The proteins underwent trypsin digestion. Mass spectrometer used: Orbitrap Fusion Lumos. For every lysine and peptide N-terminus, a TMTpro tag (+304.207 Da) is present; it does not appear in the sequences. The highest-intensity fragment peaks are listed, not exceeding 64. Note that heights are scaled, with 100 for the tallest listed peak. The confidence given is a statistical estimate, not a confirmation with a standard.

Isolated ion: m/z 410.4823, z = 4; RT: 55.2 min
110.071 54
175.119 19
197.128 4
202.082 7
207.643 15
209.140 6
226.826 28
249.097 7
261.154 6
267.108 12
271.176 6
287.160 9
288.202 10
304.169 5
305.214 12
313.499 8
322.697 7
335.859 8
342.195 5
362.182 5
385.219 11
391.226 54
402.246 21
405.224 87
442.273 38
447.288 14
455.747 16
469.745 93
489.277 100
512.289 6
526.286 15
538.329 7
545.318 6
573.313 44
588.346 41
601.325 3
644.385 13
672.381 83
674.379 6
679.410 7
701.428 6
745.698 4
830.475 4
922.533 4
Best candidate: HMVHELVSNLR, probability 99%
PTMs: only the fixed ones | Calculated mass: 1637.8996 Da | Precursor error: +0.3 ppm | Matched intensity: 77% | Bond coverage: 10 of 10 | Neutral mass: 1637.900 Da
Peak identities: y1 at 175.119 | y2 at 288.202 | y3 at 402.246 | y4 at 489.277 | y5 at 588.346 | y6 at 701.428 | y7 at 830.475 | b1 at 442.273 | b2 at 573.313 | b2 2+ at 287.160 | b3 at 672.381 | b4 2+ at 405.224 | b5 2+ at 469.745 | b5 3+ at 313.499 | b6 2+ at 526.286 | y2-NH3 at 271.176 | y3-NH3 at 385.219 | a2 at 545.318 | a3 at 644.385 | internal SN at 202.082 | internal HE-H2O at 249.097 | internal HE at 267.108 | imm H at 110.071 | tag ion at 305.214